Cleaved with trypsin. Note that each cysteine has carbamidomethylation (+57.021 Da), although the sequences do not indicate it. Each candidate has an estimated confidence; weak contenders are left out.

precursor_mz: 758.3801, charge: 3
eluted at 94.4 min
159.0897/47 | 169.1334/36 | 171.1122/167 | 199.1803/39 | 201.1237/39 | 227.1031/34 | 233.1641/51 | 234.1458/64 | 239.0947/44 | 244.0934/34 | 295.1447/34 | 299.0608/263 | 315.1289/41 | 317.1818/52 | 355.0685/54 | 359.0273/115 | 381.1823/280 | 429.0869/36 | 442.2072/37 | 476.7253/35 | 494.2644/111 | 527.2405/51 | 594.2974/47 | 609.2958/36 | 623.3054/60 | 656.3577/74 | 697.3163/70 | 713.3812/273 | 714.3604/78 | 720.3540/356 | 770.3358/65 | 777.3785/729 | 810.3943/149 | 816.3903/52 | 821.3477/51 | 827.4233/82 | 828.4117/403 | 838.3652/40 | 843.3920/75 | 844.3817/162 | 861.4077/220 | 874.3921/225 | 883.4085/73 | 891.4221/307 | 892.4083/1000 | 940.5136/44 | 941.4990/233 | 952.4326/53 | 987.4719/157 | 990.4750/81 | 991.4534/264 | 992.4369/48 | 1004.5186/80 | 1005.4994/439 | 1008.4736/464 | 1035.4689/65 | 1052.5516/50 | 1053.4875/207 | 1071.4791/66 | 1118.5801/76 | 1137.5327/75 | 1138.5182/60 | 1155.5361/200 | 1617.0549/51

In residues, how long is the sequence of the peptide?
Length: 21 residues.

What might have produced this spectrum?
* AVANETGAFFFLIN(deam)GPEIM(ox)SK	0.98

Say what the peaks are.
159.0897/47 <?> | 169.1334/36 <?> | 171.1122/167 <b2+> | 199.1803/39 <?> | 201.1237/39 <?> | 227.1031/34 <internal PE> | 233.1641/51 <?> | 234.1458/64 <y2+> | 239.0947/44 <?> | 244.0934/34 <internal NE> | 295.1447/34 <internal FF> | 299.0608/263 <?> | 315.1289/41 <internal ANE> | 317.1818/52 <y3-CH4SO+> | 355.0685/54 <?> | 359.0273/115 <?> | 381.1823/280 <y3+> | 429.0869/36 <?> | 442.2072/37 <?> | 476.7253/35 <?> | 494.2644/111 <y4+> | 527.2405/51 <?> | 594.2974/47 <?> | 609.2958/36 <?> | 623.3054/60 <y5+> | 656.3577/74 <y6-CH4SO+> | 697.3163/70 <b8-NH3+> | 713.3812/273 <y7-CH4SO+> | 714.3604/78 <?> | 720.3540/356 <y6+> | 770.3358/65 <?> | 777.3785/729 <y7+> | 810.3943/149 <?> | 816.3903/52 <?> | 821.3477/51 <?> | 827.4233/82 <?> | 828.4117/403 <y8-CH4SO+> | 838.3652/40 <?> | 843.3920/75 <b9-H2O+> | 844.3817/162 <b9-NH3+> | 861.4077/220 <b9+> | 874.3921/225 <y8-H2O+> | 883.4085/73 <?> | 891.4221/307 <?> | 892.4083/1000 <y8+> | 940.5136/44 <?> | 941.4990/233 <?> | 952.4326/53 <?> | 987.4719/157 <y9-H2O+> | 990.4750/81 <b10-H2O+> | 991.4534/264 <b10-NH3+> | 992.4369/48 <?> | 1004.5186/80 <?> | 1005.4994/439 <y9+> | 1008.4736/464 <b10+> | 1035.4689/65 <?> | 1052.5516/50 <?> | 1053.4875/207 <?> | 1071.4791/66 <?> | 1118.5801/76 <y10+> | 1137.5327/75 <b11-H2O+> | 1138.5182/60 <b11-NH3+> | 1155.5361/200 <b11+> | 1617.0549/51 <?>

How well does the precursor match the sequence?
Since the calculated m/z is 758.3768, the error works out to +4.4 ppm.

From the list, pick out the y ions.
y2, y3, y4, y5, y6, y7, y8, y9 and y10.